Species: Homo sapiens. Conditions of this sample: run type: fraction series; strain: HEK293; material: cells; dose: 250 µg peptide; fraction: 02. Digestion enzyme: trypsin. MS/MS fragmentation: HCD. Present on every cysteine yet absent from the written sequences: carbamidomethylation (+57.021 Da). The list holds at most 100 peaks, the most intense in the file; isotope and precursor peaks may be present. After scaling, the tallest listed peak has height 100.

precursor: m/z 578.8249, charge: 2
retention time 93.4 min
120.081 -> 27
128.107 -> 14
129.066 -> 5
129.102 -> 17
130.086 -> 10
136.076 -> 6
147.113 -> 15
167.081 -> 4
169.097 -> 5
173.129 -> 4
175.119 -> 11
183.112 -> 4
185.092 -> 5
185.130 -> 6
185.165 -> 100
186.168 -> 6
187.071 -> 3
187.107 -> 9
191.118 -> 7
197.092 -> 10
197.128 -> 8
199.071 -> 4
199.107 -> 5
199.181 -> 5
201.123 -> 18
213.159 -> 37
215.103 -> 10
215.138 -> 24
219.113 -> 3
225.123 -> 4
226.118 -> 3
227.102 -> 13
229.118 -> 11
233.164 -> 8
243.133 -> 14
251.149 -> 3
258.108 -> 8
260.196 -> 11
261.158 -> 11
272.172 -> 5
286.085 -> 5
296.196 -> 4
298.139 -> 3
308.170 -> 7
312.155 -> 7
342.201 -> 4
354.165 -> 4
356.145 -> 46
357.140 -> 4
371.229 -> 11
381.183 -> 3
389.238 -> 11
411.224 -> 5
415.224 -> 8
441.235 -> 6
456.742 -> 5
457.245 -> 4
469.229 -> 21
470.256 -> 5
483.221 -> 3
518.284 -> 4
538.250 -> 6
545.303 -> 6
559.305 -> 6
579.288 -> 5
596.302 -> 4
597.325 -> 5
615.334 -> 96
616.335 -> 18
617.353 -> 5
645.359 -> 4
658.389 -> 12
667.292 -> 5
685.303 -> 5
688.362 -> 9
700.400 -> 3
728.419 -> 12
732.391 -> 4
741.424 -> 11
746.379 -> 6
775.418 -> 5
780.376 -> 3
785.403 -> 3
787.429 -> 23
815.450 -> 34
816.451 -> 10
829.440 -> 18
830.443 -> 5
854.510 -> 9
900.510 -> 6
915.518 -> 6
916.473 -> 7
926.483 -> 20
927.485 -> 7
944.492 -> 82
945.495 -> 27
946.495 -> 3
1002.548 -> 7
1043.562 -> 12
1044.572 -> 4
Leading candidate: LVESLPQ(deam)EIK (confidence 0.99)
Mods: deamidation on Q7
Mass error: -3.0 ppm
Protein: Large ribosomal subunit protein bL12m (MRPL12, P52815)
Position in protein: 164-173
Organism: Homo sapiens
Neutral mass: 1155.635 Da
Matched peaks: 185.17 (a2), 615.33 (y5), 944.49 (y8), 356.15 (PQ(deam)E internal), 213.16 (b2), 815.45 (y7), 945.50 (y8 M+1), 215.14 (EI-CO internal), 469.23 (LPQ(deam)E internal), 926.48 (y8-H2O), 616.34 (y5 M+1), 201.12 (SL internal), 129.10 (y1-H2O), 147.11 (y1), 243.13 (EI internal), 227.10 (PQ(deam) internal), 728.42 (y6), 1043.56 (y9), 260.20 (y2), 229.12 (VE internal), 371.23 (y3-H2O), 389.24 (y3), 130.09 (y1-NH3), 816.45 (y7 M+1), 308.17 (y5++), 927.49 (y8-H2O M+1), 186.17 (a2 M+1), 411.22 (b4-H2O), 199.11 (PQ(deam)-CO internal), 597.33 (y5-H2O), 173.13 (SL-CO internal), 183.11 (SL-H2O internal), 225.12 (EI-H2O internal), 518.28 (y4), 342.20 (b3), 1044.57 (y9 M+1), 946.50 (y8 M+2)
Likely also present: AGEIELELQR, 2+, precursor 579.31. Ions: 129.07 (b2), 175.12 (y1), 258.11 (b3), 545.30 (y4), 658.39 (y5), 787.43 (y6), 900.51 (y7)